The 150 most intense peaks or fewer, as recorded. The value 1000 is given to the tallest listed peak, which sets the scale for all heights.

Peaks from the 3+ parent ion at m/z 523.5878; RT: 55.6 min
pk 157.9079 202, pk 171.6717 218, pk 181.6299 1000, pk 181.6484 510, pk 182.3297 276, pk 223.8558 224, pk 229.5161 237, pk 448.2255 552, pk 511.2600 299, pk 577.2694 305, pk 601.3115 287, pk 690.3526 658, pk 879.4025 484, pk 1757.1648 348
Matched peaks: y3 at 448.2255, y4 at 577.2694, y5 at 690.3526, b7 at 879.4025
Proposed peptides:
* DRIESMFLESWR [very likely, 90%]
Mods: none; Formula: C69H105N19O21S; Theoretical neutral mass: 1567.7453 Da; Error: -2.4 ppm; Explained intensity: 36%; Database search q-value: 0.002; Observed mass: 1567.742 Da

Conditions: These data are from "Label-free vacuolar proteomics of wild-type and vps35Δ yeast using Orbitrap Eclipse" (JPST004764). The analysed material came from Saccharomyces cerevisiae. Recorded for this sample: strain: BY4741; material: isolated vacuoles; genotype: vps35 deletion; time: stationary phase. Protease: trypsin. Acquisition details: instrument Orbitrap Eclipse, fragmentation HCD.